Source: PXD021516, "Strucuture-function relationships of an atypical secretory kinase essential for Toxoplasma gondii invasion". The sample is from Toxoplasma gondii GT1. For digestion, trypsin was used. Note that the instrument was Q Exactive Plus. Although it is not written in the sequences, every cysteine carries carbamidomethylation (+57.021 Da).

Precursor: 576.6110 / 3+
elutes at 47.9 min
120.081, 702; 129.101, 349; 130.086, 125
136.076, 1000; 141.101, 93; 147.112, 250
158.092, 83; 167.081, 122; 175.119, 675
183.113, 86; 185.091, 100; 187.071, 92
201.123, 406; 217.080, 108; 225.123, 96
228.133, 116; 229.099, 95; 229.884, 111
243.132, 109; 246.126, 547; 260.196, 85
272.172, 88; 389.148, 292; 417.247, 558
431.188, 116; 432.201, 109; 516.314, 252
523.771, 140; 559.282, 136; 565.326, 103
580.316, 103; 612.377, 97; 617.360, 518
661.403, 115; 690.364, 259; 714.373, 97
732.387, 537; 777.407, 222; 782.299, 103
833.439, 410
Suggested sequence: CLDYTELTDTVIER
Confidence: high, 99%
Mods: only the fixed ones
Calculated monoisotopic mass: 1726.8084 Da
Precursor mass error: +1.6 ppm
Share of listed intensity explained: 61%
Bonds covered: 8 of 13
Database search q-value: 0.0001
Protein match: Apical membrane antigen AMA1 (TGGT1_255260, S7WI53)
Residues: 304-317
Organism: Toxoplasma gondii
Order taken from the database: C1-D3, Y4-E6, I12-E13
Fragment ions: {"136.08": "imm. Y", "158.09": "y1-NH3+", "175.12": "y1+", "183.11": "int. TV-H2O", "201.12": "int. TV", "217.08": "int. TD", "225.12": "int. EL-H2O", "243.13": "int. EL", "246.13": "a2+", "389.15": "b3+", "417.25": "y3+", "516.31": "y4+", "617.36": "y5+", "714.37": "y6-H2O+", "732.39": "y6+", "782.30": "b6+", "833.44": "y7+"}